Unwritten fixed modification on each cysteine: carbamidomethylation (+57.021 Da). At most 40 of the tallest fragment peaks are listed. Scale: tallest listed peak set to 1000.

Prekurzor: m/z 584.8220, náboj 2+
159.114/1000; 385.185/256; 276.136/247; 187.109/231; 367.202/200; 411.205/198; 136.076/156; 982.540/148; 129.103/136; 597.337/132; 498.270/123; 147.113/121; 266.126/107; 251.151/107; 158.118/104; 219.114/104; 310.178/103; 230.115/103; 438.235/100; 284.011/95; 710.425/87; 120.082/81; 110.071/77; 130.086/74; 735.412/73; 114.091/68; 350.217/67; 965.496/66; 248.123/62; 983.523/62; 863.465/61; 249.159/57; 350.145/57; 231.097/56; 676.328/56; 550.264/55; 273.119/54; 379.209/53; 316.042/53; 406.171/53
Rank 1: SVGNTLVLHQT [0.99]
Calculated mass: 1167.6248 Da
Intensity explained: 51%
Backbone bonds with an ion: 6 of 10
Stretches of unproven order: S1-V2, G3-T5, Q10-T11
Identified fragments:
a2 159.114
y3 385.185
b2 187.109
y9 982.540
y5 597.337
y4 498.270
int HQ 266.126
int LH 251.151
y2-H2O 230.115
y6 710.425
Imm-H 110.071
y2 248.123
y2-NH3 231.097
int GNT 273.119
int LHQ 379.209

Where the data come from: The material is from Homo sapiens. Fragmentation by HCD.